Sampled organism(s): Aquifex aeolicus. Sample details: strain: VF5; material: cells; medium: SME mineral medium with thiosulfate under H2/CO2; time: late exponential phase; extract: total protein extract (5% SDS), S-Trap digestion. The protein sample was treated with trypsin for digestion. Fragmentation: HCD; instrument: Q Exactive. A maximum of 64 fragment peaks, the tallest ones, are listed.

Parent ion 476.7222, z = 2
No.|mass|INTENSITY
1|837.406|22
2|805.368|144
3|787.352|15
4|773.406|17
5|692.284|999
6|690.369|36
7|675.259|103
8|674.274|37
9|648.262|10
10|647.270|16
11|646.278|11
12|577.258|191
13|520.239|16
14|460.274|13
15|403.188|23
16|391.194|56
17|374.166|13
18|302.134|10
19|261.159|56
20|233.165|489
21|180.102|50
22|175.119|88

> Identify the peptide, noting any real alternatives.
FLN(+0.98)GETDR
Confidence: 0.99

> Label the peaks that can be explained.
175.119 y1
391.194 y3
520.239 y4
577.258 y5
692.284 y6
805.368 y7
403.188 y7++
261.159 b2
374.166 y3-NH3
674.274 y6-H2O
675.259 y6-NH3
787.352 y7-H2O
646.278 b6-NH3
233.165 a2

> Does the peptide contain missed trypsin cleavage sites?
Missed sites: 0.